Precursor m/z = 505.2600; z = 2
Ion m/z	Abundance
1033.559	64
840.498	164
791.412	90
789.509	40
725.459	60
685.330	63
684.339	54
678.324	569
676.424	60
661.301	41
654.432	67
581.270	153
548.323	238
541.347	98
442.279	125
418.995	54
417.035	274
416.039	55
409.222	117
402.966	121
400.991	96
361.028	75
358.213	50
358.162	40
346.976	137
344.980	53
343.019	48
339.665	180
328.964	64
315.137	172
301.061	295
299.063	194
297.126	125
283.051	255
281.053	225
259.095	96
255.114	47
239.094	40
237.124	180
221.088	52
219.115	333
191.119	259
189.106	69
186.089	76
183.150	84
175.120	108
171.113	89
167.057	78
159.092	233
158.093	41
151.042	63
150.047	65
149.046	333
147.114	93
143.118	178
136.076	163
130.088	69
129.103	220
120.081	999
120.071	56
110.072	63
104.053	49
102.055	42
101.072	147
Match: FALPGDFSR [almost certain]
Calculated monoisotopic mass: 1008.5029 Da | Precursor mass error: +2.5 ppm | Matched intensity: 33% | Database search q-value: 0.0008 | Protein: tRNA modification GTPase MSS1, mitochondrial (MSS1, P32559) | Precursor neutral mass: 1008.505 Da
Identified fragments: 175.120: y1, 409.222: y3, 581.270: y5, 678.324: y6, 339.665: y6 2+, 791.412: y7, 219.115: b2, 158.093: y1-NH3, 661.301: y6-NH3, 191.119: a2, 120.081: imm. F

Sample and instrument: Taxonomy: Saccharomyces cerevisiae. Conditions of this sample: material: mitochondria; genotype: fmp40 deletion; method: Orbitrap Exploris 480, DDA positive mode. The proteins underwent trypsin digestion. Fragmentation was done with HCD.